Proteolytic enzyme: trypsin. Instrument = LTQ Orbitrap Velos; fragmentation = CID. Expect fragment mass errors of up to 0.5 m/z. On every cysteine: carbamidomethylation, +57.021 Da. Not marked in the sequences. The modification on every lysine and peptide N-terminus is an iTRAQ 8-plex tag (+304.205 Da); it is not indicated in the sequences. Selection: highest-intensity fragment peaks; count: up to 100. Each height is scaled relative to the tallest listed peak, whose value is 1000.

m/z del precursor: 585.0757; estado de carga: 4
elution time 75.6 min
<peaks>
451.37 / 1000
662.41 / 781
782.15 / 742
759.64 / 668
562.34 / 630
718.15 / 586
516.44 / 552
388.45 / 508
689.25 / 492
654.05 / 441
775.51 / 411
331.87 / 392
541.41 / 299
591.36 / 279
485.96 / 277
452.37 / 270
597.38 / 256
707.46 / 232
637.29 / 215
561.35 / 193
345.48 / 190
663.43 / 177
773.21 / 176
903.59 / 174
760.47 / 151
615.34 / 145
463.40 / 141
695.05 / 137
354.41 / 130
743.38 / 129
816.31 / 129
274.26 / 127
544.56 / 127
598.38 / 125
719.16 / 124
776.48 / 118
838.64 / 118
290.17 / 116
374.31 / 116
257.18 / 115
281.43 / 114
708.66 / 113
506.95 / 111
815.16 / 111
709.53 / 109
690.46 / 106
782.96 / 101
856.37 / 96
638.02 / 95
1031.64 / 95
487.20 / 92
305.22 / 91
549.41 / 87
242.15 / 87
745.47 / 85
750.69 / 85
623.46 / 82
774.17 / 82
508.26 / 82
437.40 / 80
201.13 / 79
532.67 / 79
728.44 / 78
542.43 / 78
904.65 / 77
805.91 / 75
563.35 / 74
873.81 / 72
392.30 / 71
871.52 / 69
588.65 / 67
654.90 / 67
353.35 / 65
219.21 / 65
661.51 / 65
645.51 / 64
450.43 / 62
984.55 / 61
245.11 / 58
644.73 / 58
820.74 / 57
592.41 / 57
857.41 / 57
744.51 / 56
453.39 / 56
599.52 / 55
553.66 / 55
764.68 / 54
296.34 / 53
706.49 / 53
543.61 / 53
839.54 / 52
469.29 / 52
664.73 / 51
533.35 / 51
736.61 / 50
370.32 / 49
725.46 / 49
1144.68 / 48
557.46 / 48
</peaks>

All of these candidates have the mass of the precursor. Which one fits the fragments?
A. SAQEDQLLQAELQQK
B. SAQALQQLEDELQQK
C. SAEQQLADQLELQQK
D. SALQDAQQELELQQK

The answer is B.

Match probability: 0.99
Fragment annotation:
* 451.37 = y1
* 707.46 = y3
* 354.41 = y3^2+
* 597.38 = y7^2+
* 654.05 = y8^2+
* 718.15 = y9^2+
* 782.15 = y10^2+
* 838.64 = y11^2+
* 392.30 = b1
* 463.40 = b2
* 591.36 = b3
* 662.41 = b4
* 331.87 = b4^2+
* 775.51 = b5
* 388.45 = b5^2+
* 903.59 = b6
* 1031.64 = b7
* 516.44 = b7^2+
* 1144.68 = b8
* 637.29 = b9^2+
* 695.05 = b10^2+
* 759.64 = b11^2+
* 816.31 = b12^2+
* 561.35 = y2-H2O
* 562.34 = y2-NH3
* 452.37 = y1 M+1
* 592.41 = b3 M+1
* 663.43 = b4 M+1
* 776.48 = b5 M+1
* 904.65 = b6 M+1